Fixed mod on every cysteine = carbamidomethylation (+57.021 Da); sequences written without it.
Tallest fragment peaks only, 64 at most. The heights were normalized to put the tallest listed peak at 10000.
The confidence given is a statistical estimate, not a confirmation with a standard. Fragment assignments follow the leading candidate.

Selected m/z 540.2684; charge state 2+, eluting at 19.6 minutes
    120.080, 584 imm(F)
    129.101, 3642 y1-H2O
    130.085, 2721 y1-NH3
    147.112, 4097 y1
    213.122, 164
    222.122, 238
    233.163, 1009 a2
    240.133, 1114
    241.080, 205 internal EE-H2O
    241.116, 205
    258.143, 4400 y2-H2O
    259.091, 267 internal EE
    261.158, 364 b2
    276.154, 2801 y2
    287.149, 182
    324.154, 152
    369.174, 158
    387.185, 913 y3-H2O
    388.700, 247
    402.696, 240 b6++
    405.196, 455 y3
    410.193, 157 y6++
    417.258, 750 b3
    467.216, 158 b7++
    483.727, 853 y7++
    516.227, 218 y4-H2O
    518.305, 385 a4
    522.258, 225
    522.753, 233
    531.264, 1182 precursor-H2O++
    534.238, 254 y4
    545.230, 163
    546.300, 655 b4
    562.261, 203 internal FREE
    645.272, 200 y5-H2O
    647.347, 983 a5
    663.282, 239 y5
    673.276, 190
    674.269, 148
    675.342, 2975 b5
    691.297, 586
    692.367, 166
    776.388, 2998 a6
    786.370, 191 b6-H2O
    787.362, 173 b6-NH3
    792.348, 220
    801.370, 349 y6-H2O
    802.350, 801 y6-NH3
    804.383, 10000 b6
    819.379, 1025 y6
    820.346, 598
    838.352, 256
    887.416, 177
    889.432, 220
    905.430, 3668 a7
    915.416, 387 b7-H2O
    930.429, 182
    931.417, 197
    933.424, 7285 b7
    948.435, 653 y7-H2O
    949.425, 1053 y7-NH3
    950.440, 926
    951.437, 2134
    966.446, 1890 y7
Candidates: {"IFREEEEK": "confident"}
Modified residues: none | Calculated monoisotopic mass: 1078.5295 Da | Precursor mass error: -6.7 ppm | Intensity explained: 87% | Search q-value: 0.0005 | Protein match: 30S ribosomal protein S1 (rpsA, A5FG81) | Residues: 543-550 | Species: Flavobacterium johnsoniae | Residues whose order the peaks leave open: none

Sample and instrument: The sample was sourced from Flavobacterium johnsoniae UW101. Experimental condition: strain: UW101; material: soluble fraction; extract: SDS-PAGE gel bands, trypsin digest. Proteolysis was carried out with trypsin. Acquisition was done on Orbitrap Fusion Lumos.